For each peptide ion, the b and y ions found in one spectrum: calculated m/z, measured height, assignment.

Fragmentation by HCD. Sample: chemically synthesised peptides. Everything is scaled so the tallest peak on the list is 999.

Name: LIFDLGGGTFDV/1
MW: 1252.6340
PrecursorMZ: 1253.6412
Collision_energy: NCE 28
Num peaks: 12
227.175 340 b2
489.271 999 b4
602.355 300 b5
652.294 420 y7
659.376 160 b6
716.398 280 b7
765.378 410 y8
773.419 230 b8
874.467 300 b9
880.405 170 y9
1027.473 130 y10
1136.562 140 b11

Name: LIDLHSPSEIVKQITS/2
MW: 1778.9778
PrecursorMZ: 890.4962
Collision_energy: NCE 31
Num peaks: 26
207.098 150 y2
227.175 200 b2
342.202 749 b3
448.240 150 y4
455.286 100 b4
496.756 100 b9(2+)
551.311 50 y10(2+)
576.335 450 y5
592.345 649 b5
663.357 200 y12(2+)
675.404 400 y6
679.377 999 b6
719.899 100 y13(2+)
730.909 949 b13(2+)
777.412 100 y14(2+)
787.451 450 b14(2+)
788.488 50 y7
837.975 250 b15(2+)
863.462 100 b8
992.505 300 b9
1101.615 350 y10
1105.589 500 b10
1188.647 250 y11
1204.657 749 b11
1325.706 150 y12
1332.752 300 b12

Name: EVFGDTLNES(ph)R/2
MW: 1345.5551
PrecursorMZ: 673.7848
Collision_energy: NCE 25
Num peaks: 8
229.118 579 b2
559.729 959 y9(2+)
585.203 330 y4
698.287 220 y5
799.335 460 y6
914.362 290 y7
971.383 999 y8
1118.451 879 y9

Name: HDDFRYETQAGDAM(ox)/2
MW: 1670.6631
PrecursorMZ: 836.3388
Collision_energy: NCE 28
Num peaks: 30
166.053 320 y1
237.090 280 y2
253.093 200 b2
352.117 70 y3
368.120 160 b3
409.139 120 y4
480.176 150 y5
482.201 30 b7(2+)
515.188 20 b4
532.725 10 b8(2+)
596.755 120 b9(2+)
608.234 40 y6
632.273 170 b10(2+)
660.784 130 b11(2+)
709.282 100 y7
710.296 30 y12(2+)
718.297 999 b12(2+)
753.816 589 b13(2+)
834.353 30 b6
963.396 130 b7
1064.443 60 b8
1157.489 20 y10
1192.502 160 b9
1263.539 120 b10
1304.558 70 y11
1320.560 80 b11
1419.584 80 y12
1435.587 140 b12
1506.624 70 b13
1534.611 60 y13

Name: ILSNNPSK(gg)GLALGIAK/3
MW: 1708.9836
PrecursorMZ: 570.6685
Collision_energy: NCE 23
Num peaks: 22
218.150 30 y2
227.175 190 b2
314.207 10 b3
388.255 40 y4
484.762 20 b8(2+)
492.814 30 y9(2+)
501.340 40 y5
513.272 10 b9(2+)
536.330 10 y10(2+)
542.293 50 b5
569.814 20 b10(2+)
572.377 110 y6
584.856 130 y11(2+)
605.333 10 b11(2+)
641.878 50 y12(2+)
685.461 30 y7
690.386 10 b13(2+)
698.899 40 y13(2+)
726.378 10 b7
742.415 999 y14(2+)
798.957 290 y15(2+)
1168.705 20 y11

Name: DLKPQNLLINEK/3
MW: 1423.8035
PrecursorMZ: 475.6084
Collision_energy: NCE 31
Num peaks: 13
147.113 235 y1
229.118 176 b2
276.155 176 y2
348.687 59 b6(2+)
390.198 529 y3
503.282 999 y4
534.806 59 y9(2+)
582.325 235 b5
598.854 294 y10(2+)
616.366 823 y5
696.367 470 b6
729.451 118 y6
809.452 118 b7

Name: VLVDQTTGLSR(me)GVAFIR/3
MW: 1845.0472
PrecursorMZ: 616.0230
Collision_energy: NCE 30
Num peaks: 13
175.119 30 y1
213.160 300 b2
312.228 20 b3
427.255 10 b4
460.277 20 y8(2+)
545.330 60 y10(2+)
595.854 110 y11(2+)
646.378 210 y12(2+)
662.398 10 y6
710.407 350 y13(2+)
767.920 789 y14(2+)
817.455 999 y15(2+)
873.997 110 y16(2+)

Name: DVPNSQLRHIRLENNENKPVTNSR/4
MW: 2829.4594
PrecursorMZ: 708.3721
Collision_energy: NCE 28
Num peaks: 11
215.103 105 b2
337.185 315 y6(2+)
458.254 53 y8(2+)
477.242 105 y4
576.310 53 y5
673.363 999 y6
720.042 53 b18(3+)
872.795 683 y22(3+)
958.490 158 b16(2+)
1015.512 158 b17(2+)
1079.559 158 b18(2+)

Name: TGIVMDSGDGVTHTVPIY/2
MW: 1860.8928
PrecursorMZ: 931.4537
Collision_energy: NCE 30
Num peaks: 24
159.076 90 b2
182.081 80 y1
272.160 999 b3
295.165 120 y2
371.229 350 b4
392.218 889 y3
491.286 30 y4
502.269 70 b5
617.296 60 b6
686.314 50 b14(2+)
729.393 70 y6
784.375 30 b16(2+)
830.441 60 y7
986.531 50 y9
1032.467 60 b11
1133.514 30 b12
1158.579 60 y11
1245.611 110 y12
1270.573 70 b13
1360.638 160 y13
1371.621 180 b14
1470.689 260 b15
1491.678 190 y14
1590.747 60 y15

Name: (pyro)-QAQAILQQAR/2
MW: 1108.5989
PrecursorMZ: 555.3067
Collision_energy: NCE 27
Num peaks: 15
175.119 70 y1
183.076 20 b2
246.156 70 y2
311.135 599 b3
364.724 30 y6(2+)
374.215 140 y3
382.172 779 b4
400.243 10 y7(2+)
464.272 30 y8(2+)
495.256 250 b5
502.273 340 y4
608.340 40 b6
615.357 999 y5
728.441 290 y6
799.478 170 y7

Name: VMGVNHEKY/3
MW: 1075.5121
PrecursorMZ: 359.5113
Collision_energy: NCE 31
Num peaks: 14
182.081 999 y1
231.116 78 b2
288.138 137 b3
288.642 118 y4(2+)
310.176 313 y2
345.664 255 y5(2+)
395.198 353 y6(2+)
423.709 548 y7(2+)
439.219 215 y3
489.229 215 y8(2+)
576.278 411 y4
690.321 529 y5
789.389 78 y6
846.410 607 y7

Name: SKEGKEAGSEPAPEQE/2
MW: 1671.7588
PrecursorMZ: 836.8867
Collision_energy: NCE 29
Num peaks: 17
216.134 70 b2
276.119 230 y2
345.177 40 b3
502.214 999 y4
530.293 80 b5
550.765 40 b11(2+)
573.251 40 y5
659.336 60 b6
670.304 430 y6
699.331 90 b14(2+)
730.373 110 b7
763.360 160 b15(2+)
787.394 80 b8
874.427 110 b9
1003.469 430 b10
1171.559 759 b12
1397.654 80 b14